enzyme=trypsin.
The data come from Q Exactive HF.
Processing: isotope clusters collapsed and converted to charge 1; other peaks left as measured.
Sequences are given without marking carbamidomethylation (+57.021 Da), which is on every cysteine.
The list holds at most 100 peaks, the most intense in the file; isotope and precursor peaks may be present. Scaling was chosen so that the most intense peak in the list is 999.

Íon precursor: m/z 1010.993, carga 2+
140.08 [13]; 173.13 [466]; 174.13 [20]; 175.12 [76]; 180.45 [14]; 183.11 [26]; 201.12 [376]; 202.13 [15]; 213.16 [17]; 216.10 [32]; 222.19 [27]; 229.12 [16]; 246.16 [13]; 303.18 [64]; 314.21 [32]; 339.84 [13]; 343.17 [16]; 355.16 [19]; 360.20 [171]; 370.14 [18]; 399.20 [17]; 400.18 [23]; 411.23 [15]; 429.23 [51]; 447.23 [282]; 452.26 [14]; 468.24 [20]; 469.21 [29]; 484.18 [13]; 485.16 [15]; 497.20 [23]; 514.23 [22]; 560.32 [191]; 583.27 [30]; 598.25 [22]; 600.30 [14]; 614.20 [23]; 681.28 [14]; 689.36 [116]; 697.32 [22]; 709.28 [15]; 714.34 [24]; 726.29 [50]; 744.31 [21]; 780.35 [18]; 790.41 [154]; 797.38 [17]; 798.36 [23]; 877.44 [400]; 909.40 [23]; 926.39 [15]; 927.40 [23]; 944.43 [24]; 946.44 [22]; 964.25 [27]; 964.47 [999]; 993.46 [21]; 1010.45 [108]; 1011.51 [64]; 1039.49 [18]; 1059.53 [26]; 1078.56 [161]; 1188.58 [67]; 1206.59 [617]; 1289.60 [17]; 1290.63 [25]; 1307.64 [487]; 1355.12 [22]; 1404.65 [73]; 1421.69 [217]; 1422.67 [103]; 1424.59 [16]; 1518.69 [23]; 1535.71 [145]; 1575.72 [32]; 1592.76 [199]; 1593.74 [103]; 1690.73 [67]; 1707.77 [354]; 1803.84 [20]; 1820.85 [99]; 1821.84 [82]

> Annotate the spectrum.
y1 +R	175.12
y2 +A	246.16
y3 +G	303.18
y4 +G	360.20
y5 +S	447.23
y6 +L	560.32
y7 +E	689.36
y8 +T	790.41
y9 +S	877.44
y10 +S	964.47
y12 +EL	1206.59
y13 +T	1307.64
y14 +N	1421.69
y16 +GN	1592.76
y17 +D	1707.77
y18 +L	1820.85
b2 +TV	201.12
b3 +L	314.21
b4 +D	429.23
b6 +GN	600.30
b7 +N	714.34
b9 +TE	944.43
y4-NH3	343.17
y12-H2O	1188.58
y13-NH3	1290.63
y14-NH3	1404.65
y16-NH3	1575.72
y18-NH3	1803.84
b2-H2O	183.11
b4-H2O	411.23
b5-H2O	468.24
b6-NH3	583.27
b7-NH3	697.32
b8-H2O	797.38
b8-NH3	798.36
b9-NH3	927.40
a2	173.13
internal VL	213.16
internal NT	216.10
internal LD	229.12
internal LDGN	400.18
a2 M+1	174.13
b2 M+1	202.13

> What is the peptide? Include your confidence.
TVLDGNNTELSSTELSGGAR (confidence 0.99)